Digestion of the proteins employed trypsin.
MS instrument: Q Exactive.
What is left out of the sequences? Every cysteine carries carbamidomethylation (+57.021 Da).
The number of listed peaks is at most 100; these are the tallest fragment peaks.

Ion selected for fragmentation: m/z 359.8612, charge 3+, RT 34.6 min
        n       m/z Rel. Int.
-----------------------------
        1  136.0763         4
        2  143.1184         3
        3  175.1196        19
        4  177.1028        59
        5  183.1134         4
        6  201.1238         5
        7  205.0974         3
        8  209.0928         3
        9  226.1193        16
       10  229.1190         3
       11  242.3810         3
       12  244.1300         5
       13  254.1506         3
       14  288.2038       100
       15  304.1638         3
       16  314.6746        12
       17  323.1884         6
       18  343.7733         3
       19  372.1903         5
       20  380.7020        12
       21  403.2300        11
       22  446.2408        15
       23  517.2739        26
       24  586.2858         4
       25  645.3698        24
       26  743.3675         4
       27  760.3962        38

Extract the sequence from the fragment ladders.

The precursor sits at m/z 359.8612 with charge 3+, so the neutral mass is 1076.562 Da.

y ladder from the C-terminus, baseline water + proton = 19.018:
y1 175.1196: +156.1018 = R
y2 288.2038: +113.0842 = L/I
y3 403.2300: +115.0262 = D
y4 517.2739: +114.0439 = N
y5 645.3698: +128.0959 = K
y6 760.3962: +115.0264 = D
Going from the last y ion to the whole peptide (MH+): 317.17 = residues left unassigned

Combined: [317.17]DKNDLR. These steps give only the mass of each gap. Each L may be isoleucine.

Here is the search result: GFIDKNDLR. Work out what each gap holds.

Gap 317.17 -> GFI (317.174)
The whole peptide comes to 1076.561 Da, against 1076.562 measured.

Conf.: confident
Explained peaks:
y1	175.1196
a2	177.1028
int. ID-CO	201.1238
b2	205.0974
int. ID	229.1190
int. DK	244.1300
y2	288.2038
y5-NH3++	314.6746
y5++	323.1884
y6-NH3++	372.1903
y6++	380.7020
y3	403.2300
y4	517.2739
y5	645.3698
y6-NH3	743.3675
y6	760.3962